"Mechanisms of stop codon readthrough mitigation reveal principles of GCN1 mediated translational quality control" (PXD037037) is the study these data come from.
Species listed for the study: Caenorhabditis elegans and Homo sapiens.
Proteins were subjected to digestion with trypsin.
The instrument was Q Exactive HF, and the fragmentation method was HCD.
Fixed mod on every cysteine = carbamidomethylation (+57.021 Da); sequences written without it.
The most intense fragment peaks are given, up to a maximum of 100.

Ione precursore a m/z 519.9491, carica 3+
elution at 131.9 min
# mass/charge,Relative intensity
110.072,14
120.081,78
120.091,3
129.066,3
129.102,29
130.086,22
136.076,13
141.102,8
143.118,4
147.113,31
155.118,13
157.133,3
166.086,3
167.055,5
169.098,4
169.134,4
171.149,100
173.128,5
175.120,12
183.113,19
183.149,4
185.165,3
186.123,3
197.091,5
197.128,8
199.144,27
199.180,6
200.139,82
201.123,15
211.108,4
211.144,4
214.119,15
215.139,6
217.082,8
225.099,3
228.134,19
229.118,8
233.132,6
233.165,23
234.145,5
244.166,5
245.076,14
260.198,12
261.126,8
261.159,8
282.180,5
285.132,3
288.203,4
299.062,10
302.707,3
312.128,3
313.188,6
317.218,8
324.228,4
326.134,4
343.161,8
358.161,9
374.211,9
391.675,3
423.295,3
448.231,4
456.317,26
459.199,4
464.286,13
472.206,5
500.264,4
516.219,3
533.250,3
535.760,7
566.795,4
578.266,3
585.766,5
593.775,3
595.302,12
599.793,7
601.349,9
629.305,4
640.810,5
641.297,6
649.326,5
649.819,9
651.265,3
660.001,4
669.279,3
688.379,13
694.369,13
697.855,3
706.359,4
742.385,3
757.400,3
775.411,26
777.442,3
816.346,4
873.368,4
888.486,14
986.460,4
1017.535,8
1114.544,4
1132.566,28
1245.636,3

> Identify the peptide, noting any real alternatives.
VVNIDELSSHFGLK
Posterior probability: 0.99
Alternatives: none

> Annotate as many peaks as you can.
110.072 -> imm H, 120.081 -> imm F, 129.102 -> y1-H2O, 130.086 -> y1-NH3, 147.113 -> y1, 171.149 -> a2, 173.128 -> int LS-CO, 183.113 -> int LS-H2O, 186.123 -> int VN-CO, 199.144 -> b2, 200.139 -> int NI-CO, 201.123 -> int LS, 214.119 -> int VN, 217.082 -> int DE-CO, 225.099 -> int SH, 228.134 -> int NI, 229.118 -> int ID, 245.076 -> int DE, 260.198 -> y2, 312.128 -> int SSH, 313.188 -> b3, 317.218 -> y3, 343.161 -> int NID, 358.161 -> int IDE, 459.199 -> int SSHF, 464.286 -> y4, 472.206 -> int NIDE, 500.264 -> y9-H2O 2+, 566.795 -> y10 2+, 601.349 -> y5, 640.810 -> b12-H2O 2+, 649.819 -> b12 2+, 688.379 -> y6, 697.855 -> b13-NH3 2+, 706.359 -> b13 2+, 757.400 -> y7-H2O, 775.411 -> y7, 888.486 -> y8, 1017.535 -> y9, 1114.544 -> y10-H2O, 1132.566 -> y10, 1245.636 -> y11

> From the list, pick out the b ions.
b2, b3, b12 and b13.